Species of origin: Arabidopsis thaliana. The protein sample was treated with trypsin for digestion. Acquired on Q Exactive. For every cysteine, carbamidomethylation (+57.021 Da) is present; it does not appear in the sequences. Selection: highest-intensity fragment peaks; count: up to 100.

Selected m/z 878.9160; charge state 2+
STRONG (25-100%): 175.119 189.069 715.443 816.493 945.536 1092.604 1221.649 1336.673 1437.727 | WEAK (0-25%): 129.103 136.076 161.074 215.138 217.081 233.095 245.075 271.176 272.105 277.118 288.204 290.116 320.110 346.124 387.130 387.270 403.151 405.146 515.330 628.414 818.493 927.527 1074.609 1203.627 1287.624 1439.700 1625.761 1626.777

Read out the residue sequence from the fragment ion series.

Given a precursor m/z of 878.9160 and a charge of 2+, the neutral mass equals 1755.817 Da.

y ladder, starting at 19.018 for water plus a proton, read from the C-terminus:
y1 175.119: +156.101 = R
y2 288.204: +113.085 = L/I
y3 387.270: +99.066 = V
y4 515.330: +128.060 = Q
y5 628.414: +113.084 = L/I
y6 715.443: +87.029 = S
y7 816.493: +101.050 = T
y8 945.536: +129.043 = E
y9 1092.604: +147.068 = F
y10 1221.649: +129.045 = E
y11 1336.673: +115.024 = D
y12 1437.727: +101.054 = T
The last y ion falls 319.10 short of MH+, which corresponds to unidentified residues

In the b series, reading runs from the N-terminus and begins at a proton (1.007):
b2 189.069: +188.062 = possibly G + M, or S + T (order not shown)
b3 320.110: +131.041 = M

What the steps support is <gap 188.062>MTDEFETSLQVLR; they leave the rest open. Mass does not tell L from I, so L stands for either.

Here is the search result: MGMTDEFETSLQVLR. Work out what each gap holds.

188.062: MG, 188.062 by calculation
The whole peptide comes to 1755.817 Da, against 1755.817 measured.

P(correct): 99%
Fragment matches: 175.119 y1 | 288.204 y2 | 387.270 y3 | 515.330 y4 | 628.414 y5 | 715.443 y6 | 816.493 y7 | 945.536 y8 | 1092.604 y9 | 1221.649 y10 | 1336.673 y11 | 1437.727 y12 | 189.069 b2 | 320.110 b3 | 271.176 y2-NH3 | 927.527 y8-H2O | 1203.627 y10-H2O | 403.151 b4-H2O | 161.074 a2 | 217.081 internal TD | 233.095 internal MT | 245.075 internal DE | 272.105 internal GMT-H2O | 277.118 internal EF | 290.116 internal GMT | 346.124 internal TDE | 405.146 internal GMTD